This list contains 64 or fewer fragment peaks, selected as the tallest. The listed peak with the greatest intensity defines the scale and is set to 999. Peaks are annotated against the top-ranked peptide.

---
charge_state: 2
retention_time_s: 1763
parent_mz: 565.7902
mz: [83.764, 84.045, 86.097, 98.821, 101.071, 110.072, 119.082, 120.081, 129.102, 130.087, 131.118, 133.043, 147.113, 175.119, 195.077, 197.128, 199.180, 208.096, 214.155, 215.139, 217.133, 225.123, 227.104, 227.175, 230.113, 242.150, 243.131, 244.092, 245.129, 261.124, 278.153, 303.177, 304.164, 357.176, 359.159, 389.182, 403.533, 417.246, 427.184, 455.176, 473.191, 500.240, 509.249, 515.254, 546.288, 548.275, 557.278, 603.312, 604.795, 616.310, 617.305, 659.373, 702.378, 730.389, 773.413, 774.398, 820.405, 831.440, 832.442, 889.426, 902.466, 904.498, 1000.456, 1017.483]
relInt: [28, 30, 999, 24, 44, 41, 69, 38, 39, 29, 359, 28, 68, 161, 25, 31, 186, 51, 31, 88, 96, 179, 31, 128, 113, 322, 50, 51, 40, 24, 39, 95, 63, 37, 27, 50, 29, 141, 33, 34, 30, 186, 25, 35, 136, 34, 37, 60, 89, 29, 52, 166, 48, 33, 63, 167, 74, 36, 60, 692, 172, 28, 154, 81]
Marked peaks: 175.12 [y1], 304.16 [y2], 417.25 [y3], 546.29 [y4], 659.37 [y5], 774.40 [y6], 889.43 [y7], 1017.48 [y8], 509.25 [y8++], 242.15 [b2], 357.18 [b3], 1000.46 [y8-NH3], 500.24 [y8-H2O++], 225.12 [b2-NH3], 455.18 [b4-NH3], 214.16 [a2], 557.28 [precursor-NH3++], 244.09 [internal-QD], 473.19 [internal-DDLE], 84.05 [imm(E-H2O)], 86.10 [imm(L/I)], 101.07 [imm(Q)]
First choice: LQDDLEIER
Conf.: secure, 99%
Chemical formula: C47H79N13O19
Theoretical neutral mass: 1129.5615 Da
Matched intensity: 58%
Cleavages seen: 8 of 8
Protein match: Paramyosin (PSYICH_LOCUS13448, A0A9P0GES1)
Residues: 46-54
Precursor neutral mass: 1129.566 Da
Specificity: one end was not made by the enzyme
Stretches of unproven order: none

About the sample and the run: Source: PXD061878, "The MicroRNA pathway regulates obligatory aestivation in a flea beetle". Source species: Psylliodes chrysocephalus. For digestion, trypsin was used. Acquisition: HCD on Q Exactive.